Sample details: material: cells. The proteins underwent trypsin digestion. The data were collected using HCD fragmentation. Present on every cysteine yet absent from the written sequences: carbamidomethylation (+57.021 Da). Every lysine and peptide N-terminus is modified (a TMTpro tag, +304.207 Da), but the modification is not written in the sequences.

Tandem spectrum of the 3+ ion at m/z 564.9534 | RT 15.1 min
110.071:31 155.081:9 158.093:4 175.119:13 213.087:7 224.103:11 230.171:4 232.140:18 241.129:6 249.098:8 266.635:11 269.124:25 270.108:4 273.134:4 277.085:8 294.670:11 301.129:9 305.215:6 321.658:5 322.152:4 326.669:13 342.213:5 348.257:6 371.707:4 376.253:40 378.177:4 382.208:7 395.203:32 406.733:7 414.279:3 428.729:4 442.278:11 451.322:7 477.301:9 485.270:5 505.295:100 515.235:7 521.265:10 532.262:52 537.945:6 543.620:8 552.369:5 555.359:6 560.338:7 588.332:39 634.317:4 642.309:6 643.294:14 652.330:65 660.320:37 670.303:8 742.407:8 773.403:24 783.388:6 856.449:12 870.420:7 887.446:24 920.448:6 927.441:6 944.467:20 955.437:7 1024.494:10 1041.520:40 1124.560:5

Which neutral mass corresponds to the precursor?
A neutral mass of 1691.838 Da follows from (m/z − 1.00728) × 3.

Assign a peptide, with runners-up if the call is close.
AEM(ox)PGNLQHYGR
Est. probability: 0.99

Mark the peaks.
b2 505.295 | b3 652.330 | y4 532.262 | b1 376.253 | y9 1041.520 | b3-CH4SO 588.332 | y5 660.320 | y3 395.203 | immonium H 110.071 | internal PGN 269.124 | y6 773.403 | y7 887.446 | y8 944.467 | y2 232.140 | y5-NH3 643.294 | y1 175.119 | b6-CH4SO 856.449 | y4++ 266.635 | y9-NH3 1024.494 | y9++ 521.265 | a2 477.301 | internal HY 301.129 | internal PG 155.081 | precursor-CH4SO+++ 543.620 | internal EM(ox) 277.085 | b5-CH4SO 742.407 | y7-NH3 870.420 | internal PGNL 382.208 | y4-NH3 515.235 | intact tag 305.215 | y8-NH3 927.441 | b6 920.448 | a1 348.257 | y10-CH4SO 1124.560 | y5-NH3++ 322.152 | internal HY-CO 273.134 | y1-NH3 158.093 | b3-H2O 634.317 | y3-NH3 378.177

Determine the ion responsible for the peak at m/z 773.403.
The m/z 773.403 peak is y6, meaning the last 6 residues (LQHYGR), charge 1+.

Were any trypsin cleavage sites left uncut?
No missed sites.

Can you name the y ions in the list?
y1, y2, y3, y4, y5, y6, y7, y8 and y9.